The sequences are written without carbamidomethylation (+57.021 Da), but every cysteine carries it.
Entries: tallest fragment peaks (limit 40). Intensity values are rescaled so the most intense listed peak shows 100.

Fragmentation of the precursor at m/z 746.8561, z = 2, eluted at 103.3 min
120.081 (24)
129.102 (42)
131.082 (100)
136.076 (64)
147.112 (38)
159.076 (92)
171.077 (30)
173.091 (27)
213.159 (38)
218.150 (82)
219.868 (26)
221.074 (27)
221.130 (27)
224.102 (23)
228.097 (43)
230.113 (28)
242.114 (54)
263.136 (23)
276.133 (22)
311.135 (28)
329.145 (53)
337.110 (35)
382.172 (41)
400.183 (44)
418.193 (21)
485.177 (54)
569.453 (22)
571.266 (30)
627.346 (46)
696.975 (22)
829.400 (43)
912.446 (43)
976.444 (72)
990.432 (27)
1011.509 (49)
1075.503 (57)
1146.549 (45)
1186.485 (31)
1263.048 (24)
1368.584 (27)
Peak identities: y1 +K = 147.112; y2 +A = 218.150; y5 +YFV = 627.346; y7 +SD = 829.400; y8 +M[Oxidation] = 976.444; y9 +V = 1075.503; y10 +A = 1146.549; b2 +SA = 159.076; b5 +STA = 418.193; y1-H2O = 129.102; y8-CH4SO = 912.446; y9-CH4SO = 1011.509; b3-H2O = 228.097; b4-H2O = 329.145; b5-H2O = 400.183; a2 = 131.082; internal TA = 173.091; imm(F) = 120.081; imm(Y) = 136.076
Proposed peptide: SASTAVM[Oxidation]SDYFVAK
Reliability: almost certain, 99%
Mods: oxidation on M7
Chemical formula: C65H101N15O23S
Theoretical neutral mass: 1491.6915 Da
Matched intensity: 61%
Cleavages seen: 8 of 13
Protein's organism: Physcomitrium patens
Measured neutral mass: 1491.698 Da

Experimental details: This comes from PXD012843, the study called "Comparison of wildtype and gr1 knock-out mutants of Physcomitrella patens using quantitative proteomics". The sample was obtained from Physcomitrium patens. Recorded for this sample: material: protonema; treatment: high light; time: 1 h; mixed genotypes: wild type background (plastid roGFP2 sensor line) and gr1 knockout. The protein sample was treated with trypsin for digestion. Instrument: Q Exactive, HCD.